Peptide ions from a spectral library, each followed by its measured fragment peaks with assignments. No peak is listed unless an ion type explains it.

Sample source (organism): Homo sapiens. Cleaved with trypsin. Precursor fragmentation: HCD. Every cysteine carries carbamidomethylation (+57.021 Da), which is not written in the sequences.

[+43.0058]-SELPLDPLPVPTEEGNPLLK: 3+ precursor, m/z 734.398
102.056 (42) [E immonium]
129.103 (34) [y(1)-H2O]
130.087 (17) [y(1)-NH3]
131.045 (11) [b(1)]
147.113 (28) [y(1)]
187.144 (11) [y(3)(2+)]
242.078 (94) [b(2)-H2O]
260.088 (45) [b(2)]
260.198 (16) [y(2)]
325.188 (13) [int. NPL]
326.172 (100) [int. PLD]
345.178 (13) [a(3)]
373.173 (26) [b(3)]
407.266 (14) [int. PLPV]
423.225 (23) [int. PLDP]
438.272 (9) [int. NPLL]
470.337 (17) [y(4)]
536.309 (39) [int. PLDPL]
549.297 (66) [y(10)(2+)]
628.256 (11) [int. PTEEGN]
633.358 (10) [int. PLDPLP]
770.438 (9) [y(7)]
899.490 (14) [y(8)]
1000.524 (14) [y(9)]
1097.586 (72) [y(10)]
1293.710 (35) [y(12)]
Certainty: firm, 99%

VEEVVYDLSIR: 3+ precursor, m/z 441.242
102.056 (12) [E immonium]
136.076 (100) [Y immonium]
158.093 (4) [y(1)-NH3]
175.120 (26) [y(1)]
199.145 (2) [int. VV]
201.124 (19) [a(2)]
229.119 (17) [b(2)]
259.094 (3) [int. EE]
271.177 (4) [y(2)-NH3]
279.098 (4) [int. YD]
288.205 (17) [y(2)]
328.187 (2) [int. EVV]
340.149 (4) [b(3)-H2O]
358.163 (20) [b(3)]
375.237 (23) [y(3)]
429.234 (5) [a(4)]
457.231 (12) [b(4)]
488.323 (18) [y(4)]
556.299 (4) [b(5)]
603.348 (18) [y(5)]
Certainty: firm, 99%